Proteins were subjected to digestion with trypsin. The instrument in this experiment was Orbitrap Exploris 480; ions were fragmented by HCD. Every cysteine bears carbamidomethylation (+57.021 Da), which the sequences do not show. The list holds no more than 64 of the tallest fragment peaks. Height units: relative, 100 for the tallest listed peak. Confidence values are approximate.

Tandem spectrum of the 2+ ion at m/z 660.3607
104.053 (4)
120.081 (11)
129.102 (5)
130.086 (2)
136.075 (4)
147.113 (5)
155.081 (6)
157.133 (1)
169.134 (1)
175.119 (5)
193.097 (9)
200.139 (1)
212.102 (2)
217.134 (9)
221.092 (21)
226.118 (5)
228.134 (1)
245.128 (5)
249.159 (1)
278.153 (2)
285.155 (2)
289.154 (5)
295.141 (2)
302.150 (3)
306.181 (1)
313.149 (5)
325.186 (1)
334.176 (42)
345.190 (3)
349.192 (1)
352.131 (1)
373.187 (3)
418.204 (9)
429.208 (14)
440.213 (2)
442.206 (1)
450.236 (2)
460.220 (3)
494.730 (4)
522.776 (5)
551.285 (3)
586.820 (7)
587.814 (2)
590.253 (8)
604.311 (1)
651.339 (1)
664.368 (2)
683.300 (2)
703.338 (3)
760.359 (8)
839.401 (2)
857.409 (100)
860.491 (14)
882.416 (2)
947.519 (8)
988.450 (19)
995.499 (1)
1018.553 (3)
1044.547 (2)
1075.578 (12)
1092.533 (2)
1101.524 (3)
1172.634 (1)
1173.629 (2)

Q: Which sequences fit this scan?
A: FPGASPVLTTAMK
Match confidence: 90%

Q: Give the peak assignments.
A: imm(M) (104.053), imm(F) (120.081), y1-H2O (129.102), y1-NH3 (130.086), y1 (147.113), a2 (217.134), PGA internal (226.118), b2 (245.128), y2 (278.153), b3 (302.150), PGAS internal (313.149), a4 (345.190), y3 (349.192), b4 (373.187), b5-H2O (442.206), y4 (450.236), b5 (460.220), y5 (551.285), y12²⁺ (586.820), y6 (664.368), y8 (860.491), y9 (947.519), y10 (1018.553), y11 (1075.578), y12 (1172.634), y12 13C (1173.629)
Looks chimeric with: GYIMPGLGDAGDR, charge 2, m/z 661.31; its peaks: y1 (175.119), b2 (221.092), b3 (334.176), y4 (418.204), y6 (590.253), y7 (703.338), y8 (760.359), y9 (857.409), y10 (988.450)